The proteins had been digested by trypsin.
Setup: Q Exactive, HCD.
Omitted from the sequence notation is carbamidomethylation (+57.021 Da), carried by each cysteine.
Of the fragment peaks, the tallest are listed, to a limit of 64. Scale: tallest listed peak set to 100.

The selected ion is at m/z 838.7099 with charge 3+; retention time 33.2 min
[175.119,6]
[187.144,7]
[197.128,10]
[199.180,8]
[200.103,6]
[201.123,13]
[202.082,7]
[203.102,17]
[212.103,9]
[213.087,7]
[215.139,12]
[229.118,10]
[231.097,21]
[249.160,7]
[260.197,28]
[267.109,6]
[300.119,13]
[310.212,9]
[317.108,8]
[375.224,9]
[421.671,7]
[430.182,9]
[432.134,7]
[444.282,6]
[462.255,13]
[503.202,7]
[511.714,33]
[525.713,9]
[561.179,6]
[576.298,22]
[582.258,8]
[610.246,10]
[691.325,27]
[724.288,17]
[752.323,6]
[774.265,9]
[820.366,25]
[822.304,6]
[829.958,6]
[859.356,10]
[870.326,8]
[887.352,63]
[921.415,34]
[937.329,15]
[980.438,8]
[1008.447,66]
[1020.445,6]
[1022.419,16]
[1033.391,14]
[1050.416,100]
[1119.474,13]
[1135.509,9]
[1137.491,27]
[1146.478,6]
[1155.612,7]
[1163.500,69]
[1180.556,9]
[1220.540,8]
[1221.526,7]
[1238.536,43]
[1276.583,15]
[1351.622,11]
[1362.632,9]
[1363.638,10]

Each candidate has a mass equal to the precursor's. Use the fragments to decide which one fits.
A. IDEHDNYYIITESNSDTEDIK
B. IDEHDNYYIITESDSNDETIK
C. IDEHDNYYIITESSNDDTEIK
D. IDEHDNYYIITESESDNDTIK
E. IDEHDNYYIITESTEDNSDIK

IDEHDNYYIITESTEDNSDIK (E). b and y ions matched to peaks: 16 for A, 15 for B, 15 for C, 15 for D and 20 for E.

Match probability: 99%
Annotated peaks:
internal-IT-CO	187.144
internal-IT-H2O	197.128
a2	201.123
internal-NS	202.082
internal-TE-CO	203.102
internal-TE-H2O	213.087
internal-IT	215.139
b2	229.118
internal-TE	231.097
y2	260.197
internal-EH	267.109
internal-DNS	317.108
y3	375.224
internal-DNSD	432.134
y4	462.255
b8++	525.713
y5	576.298
b9++	582.258
b5	610.246
y6	691.325
b6	724.288
y7	820.366
a7	859.356
b7-NH3	870.326
b7	887.352
y8	921.415
y9	1008.447
a8	1022.419
b8-NH3	1033.391
b8	1050.416
y10-H2O	1119.474
a9	1135.509
y10	1137.491
b9-NH3	1146.478
b9	1163.500
y11	1238.536
b10	1276.583
y12	1351.622